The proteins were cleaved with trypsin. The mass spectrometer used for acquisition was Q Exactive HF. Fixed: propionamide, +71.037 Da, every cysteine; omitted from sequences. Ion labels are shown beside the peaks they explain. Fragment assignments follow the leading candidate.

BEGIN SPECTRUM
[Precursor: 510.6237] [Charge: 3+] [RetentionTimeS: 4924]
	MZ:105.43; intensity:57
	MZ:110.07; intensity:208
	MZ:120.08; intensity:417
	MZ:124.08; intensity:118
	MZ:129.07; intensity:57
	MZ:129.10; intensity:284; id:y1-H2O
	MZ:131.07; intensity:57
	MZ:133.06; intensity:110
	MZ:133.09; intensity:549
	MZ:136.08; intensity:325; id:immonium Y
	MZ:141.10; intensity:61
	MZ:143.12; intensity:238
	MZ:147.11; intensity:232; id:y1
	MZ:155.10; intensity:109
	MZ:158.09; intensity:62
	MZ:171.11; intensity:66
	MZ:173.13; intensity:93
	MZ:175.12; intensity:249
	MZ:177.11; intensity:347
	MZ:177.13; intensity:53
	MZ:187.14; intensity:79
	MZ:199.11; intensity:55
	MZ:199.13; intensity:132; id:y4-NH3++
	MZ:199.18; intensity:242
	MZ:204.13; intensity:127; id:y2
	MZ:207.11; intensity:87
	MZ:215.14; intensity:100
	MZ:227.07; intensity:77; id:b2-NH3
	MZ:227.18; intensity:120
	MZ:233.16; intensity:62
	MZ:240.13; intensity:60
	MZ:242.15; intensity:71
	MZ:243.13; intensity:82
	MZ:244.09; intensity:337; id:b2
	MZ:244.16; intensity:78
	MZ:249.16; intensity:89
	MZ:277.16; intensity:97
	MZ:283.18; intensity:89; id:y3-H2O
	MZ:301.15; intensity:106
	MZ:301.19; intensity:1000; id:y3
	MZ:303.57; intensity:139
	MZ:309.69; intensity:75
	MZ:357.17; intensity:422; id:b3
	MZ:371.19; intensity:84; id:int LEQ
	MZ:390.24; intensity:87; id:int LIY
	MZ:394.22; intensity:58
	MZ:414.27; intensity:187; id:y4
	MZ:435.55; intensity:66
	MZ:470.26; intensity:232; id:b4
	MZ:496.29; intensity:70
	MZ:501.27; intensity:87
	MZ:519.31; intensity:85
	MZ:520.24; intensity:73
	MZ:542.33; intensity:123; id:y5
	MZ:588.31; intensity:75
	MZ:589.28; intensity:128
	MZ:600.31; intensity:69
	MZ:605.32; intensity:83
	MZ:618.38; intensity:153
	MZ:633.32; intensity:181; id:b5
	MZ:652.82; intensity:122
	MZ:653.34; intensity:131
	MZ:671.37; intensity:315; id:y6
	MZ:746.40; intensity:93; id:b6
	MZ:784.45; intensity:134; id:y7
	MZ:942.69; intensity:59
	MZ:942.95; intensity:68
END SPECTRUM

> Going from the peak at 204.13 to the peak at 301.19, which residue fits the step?
Taking the difference yields 97.06, in agreement with proline (P), residue mass 97.05.

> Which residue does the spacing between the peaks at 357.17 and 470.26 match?
Between the peaks lies a gap of 113.09, matching leucine or isoleucine (L/I), for which the residue mass is 113.08.

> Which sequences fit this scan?
DQLIYLLEQLPGK [very strong, 99%]

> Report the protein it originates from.
Vacuolar protein sorting-associated protein 33B (VPS33B, Q2HJ18), residues 24 to 36.